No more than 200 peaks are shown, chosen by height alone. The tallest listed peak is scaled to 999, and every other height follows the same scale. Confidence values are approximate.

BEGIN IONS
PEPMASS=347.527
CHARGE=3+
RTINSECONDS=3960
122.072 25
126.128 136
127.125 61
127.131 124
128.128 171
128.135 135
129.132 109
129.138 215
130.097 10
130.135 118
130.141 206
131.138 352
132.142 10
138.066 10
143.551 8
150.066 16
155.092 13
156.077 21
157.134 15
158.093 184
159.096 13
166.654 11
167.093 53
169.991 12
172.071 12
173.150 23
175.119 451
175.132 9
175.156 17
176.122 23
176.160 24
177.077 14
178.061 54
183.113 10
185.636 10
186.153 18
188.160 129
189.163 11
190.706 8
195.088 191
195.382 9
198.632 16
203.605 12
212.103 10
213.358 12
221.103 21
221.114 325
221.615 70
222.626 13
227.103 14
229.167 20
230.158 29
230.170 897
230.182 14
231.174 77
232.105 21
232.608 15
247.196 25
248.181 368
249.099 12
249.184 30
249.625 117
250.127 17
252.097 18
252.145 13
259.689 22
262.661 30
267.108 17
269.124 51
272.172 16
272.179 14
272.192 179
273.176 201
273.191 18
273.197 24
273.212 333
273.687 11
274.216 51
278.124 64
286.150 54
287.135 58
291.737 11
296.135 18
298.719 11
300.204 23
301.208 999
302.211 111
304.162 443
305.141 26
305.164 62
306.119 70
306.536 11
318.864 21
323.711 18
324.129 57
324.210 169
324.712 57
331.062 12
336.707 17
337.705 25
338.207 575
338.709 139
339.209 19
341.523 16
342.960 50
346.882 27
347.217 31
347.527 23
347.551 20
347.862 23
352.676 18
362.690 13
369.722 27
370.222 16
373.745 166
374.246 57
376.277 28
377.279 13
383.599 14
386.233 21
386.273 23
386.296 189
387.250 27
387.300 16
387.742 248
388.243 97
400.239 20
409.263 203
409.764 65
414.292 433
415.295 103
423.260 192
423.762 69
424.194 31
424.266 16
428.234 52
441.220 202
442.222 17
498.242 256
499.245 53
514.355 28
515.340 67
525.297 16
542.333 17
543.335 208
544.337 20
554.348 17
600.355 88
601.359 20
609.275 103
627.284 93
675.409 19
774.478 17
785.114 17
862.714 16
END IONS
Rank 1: [+229.1629]-ALEGHER (prob. 99%)
Modifications: a TMT 6/10/11-plex tag on the N-terminus
Chemical formula: C41[13C]4H74N13[15N]O14
Theoretical neutral mass: 1039.5613 Da
Source protein: E3 ubiquitin-protein ligase synoviolin (SYVN1, Q86TM6)
Position in protein: 491-497
Protein's organism: Homo sapiens
Precursor neutral mass: 1039.559 Da
Order not fixed by the main ion series: none
Ions assigned:
126.128  reporter
127.125  reporter
127.131  reporter
128.128  reporter
128.135  reporter
129.132  reporter
129.138  reporter
130.135  reporter
130.141  reporter
131.138  reporter
132.142  reporter iso1
158.093  y1-NH3
159.096  y1-NH3 iso1
167.093  int(GH-CO)
175.119  y1
176.122  y1 iso1
195.088  int(GH)
221.114  y3 2+
221.615  y3 2+ iso1
230.170  tag ion
231.174  tag ion iso1
249.099  int(HE-H2O)
249.625  y4 2+
250.127  y4 2+ iso1
267.108  int(HE)
273.212  a1
274.216  a1 iso1
286.150  y2-H2O
287.135  y2-NH3
301.208  b1
302.211  b1 iso1
304.162  y2
305.141  y5-H2O 2+
305.164  y2 iso1
306.119  int(EGH-H2O)
324.129  int(EGH)
341.523  prec-H2O 3+
347.527  prec 3+
347.862  prec 3+ iso1
386.296  a2
387.300  a2 iso1
414.292  b2
415.295  b2 iso1
424.194  y3-NH3
441.220  y3
442.222  y3 iso1
498.242  y4
499.245  y4 iso1
515.340  a3
543.335  b3
544.337  b3 iso1
600.355  b4
601.359  b4 iso1
609.275  y5-H2O
627.284  y5

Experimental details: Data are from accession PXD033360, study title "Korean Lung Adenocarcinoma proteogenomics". organism=Homo sapiens. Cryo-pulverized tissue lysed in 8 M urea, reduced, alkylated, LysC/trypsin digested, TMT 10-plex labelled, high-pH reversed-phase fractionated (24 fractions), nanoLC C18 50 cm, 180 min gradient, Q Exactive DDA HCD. Experimental condition: material: lung tissue; clinical group: never-smoker lung adenocarcinoma without EGFR or ALK alteration; extract: tryptic peptides, high-pH reversed-phase fraction, global proteome; fraction: 17. The enzyme used for digestion was trypsin. Spectra were acquired by HCD fragmentation; the instrument was Q Exactive.